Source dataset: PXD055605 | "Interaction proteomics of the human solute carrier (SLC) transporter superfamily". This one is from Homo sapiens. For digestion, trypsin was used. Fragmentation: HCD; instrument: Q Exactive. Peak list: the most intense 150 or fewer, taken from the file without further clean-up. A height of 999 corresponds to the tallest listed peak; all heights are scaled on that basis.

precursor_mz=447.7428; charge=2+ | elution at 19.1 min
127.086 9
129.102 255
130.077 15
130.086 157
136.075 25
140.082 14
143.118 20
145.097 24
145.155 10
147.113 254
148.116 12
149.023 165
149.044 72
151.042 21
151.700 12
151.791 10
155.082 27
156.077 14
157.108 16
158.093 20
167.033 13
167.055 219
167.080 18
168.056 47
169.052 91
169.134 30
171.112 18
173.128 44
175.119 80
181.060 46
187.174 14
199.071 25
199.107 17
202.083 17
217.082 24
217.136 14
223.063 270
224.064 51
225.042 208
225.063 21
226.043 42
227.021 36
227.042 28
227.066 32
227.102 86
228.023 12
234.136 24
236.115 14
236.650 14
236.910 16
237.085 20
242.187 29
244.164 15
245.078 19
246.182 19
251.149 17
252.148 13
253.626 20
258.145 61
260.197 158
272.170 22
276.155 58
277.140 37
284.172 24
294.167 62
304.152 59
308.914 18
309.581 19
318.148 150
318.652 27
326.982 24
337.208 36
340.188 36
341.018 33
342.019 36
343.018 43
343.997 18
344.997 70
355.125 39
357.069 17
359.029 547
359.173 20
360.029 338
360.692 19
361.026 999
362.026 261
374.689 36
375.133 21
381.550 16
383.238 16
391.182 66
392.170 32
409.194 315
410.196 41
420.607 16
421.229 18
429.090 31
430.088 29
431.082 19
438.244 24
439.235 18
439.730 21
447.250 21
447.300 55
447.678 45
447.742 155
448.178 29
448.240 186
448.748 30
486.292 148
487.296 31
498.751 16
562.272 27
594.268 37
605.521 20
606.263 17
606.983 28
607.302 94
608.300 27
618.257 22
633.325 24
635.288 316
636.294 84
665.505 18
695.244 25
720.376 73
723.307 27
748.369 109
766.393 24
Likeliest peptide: HRDPELK
Chance of being right: 95%
Modified residues: none
Elemental formula: C38H63N13O12
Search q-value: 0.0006
Protein match: DnaJ homolog subfamily C member 11 (DNAJC11, Q9NVH1)
Location: 46-52
Species: Homo sapiens
Precursor neutral mass: 893.471 Da
Order taken from the database: H1-R2
Annotation: [(147.113, "y1"), (260.197, "y2"), (486.292, "y4"), (294.167, "b2"), (409.194, "b3"), (253.626, "b4(2+)"), (635.288, "b5"), (318.148, "b5(2+)"), (748.369, "b6"), (374.689, "b6(2+)"), (129.102, "y1-H2O"), (130.086, "y1-NH3"), (242.187, "y2-H2O"), (276.155, "b2-H2O"), (277.140, "b2-NH3"), (391.182, "b3-H2O"), (392.170, "b3-NH3"), (618.257, "b5-NH3"), (720.376, "a6"), (447.742, "parent(2+)"), (340.188, "internal PEL"), (148.116, "y1+i"), (318.652, "b5(2+)+i"), (410.196, "b3+i"), (487.296, "y4+i"), (636.294, "b5+i")]